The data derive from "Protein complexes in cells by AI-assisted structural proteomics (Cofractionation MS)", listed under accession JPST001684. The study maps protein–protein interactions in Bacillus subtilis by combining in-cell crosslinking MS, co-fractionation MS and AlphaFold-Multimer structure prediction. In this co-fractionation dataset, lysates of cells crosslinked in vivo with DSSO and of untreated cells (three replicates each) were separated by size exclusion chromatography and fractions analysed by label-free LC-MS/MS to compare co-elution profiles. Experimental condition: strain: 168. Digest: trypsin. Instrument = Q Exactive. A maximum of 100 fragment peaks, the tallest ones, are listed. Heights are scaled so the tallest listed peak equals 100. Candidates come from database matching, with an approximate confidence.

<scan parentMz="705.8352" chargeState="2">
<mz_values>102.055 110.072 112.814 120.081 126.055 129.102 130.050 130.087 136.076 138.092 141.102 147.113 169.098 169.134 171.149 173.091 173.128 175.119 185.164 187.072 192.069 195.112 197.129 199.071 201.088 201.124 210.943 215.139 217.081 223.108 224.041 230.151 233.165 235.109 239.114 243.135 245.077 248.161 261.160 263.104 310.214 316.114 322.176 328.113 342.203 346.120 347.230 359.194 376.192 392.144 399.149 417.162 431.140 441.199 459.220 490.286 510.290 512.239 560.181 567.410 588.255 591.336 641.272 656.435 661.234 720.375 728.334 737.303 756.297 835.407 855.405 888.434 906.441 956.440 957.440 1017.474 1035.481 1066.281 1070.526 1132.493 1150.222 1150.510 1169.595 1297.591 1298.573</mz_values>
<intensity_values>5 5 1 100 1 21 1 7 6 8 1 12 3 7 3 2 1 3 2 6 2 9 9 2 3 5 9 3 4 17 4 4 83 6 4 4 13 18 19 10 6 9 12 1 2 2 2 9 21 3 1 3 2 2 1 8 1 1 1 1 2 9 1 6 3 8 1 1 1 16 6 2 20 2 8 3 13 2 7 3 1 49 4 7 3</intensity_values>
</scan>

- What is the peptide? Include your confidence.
    LFDEADETLETK	99%

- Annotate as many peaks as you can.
  y1 147.113 | y2 248.161 | y4 490.286 | y5 591.336 | y6 720.375 | y7 835.407 | y8 906.441 | y9 1035.481 | y10 1150.510 | y11 1297.591 | b2 261.160 | b3 376.192 | y1-H2O 129.102 | y1-NH3 130.087 | y2-H2O 230.151 | y3-H2O 359.194 | y8-H2O 888.434 | y9-H2O 1017.474 | y10-H2O 1132.493 | a2 233.165 | int. EA-CO 173.091 | int. AD 187.072 | int. TL-H2O 197.129 | int. EA 201.088 | int. TL 215.139 | int. DE-CO 217.081 | int. FD-CO 235.109 | int. LE 243.135 | int. DE 245.077 | int. FD 263.104 | int. DEA 316.114 | int. FDE 392.144 | int. ADET 417.162 | int. DEAD 431.140 | immonium E 102.055 | immonium F 120.081

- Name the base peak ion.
  The peak at m/z 120.081 belongs to immonium F, i.e. the immonium ion of phenylalanine.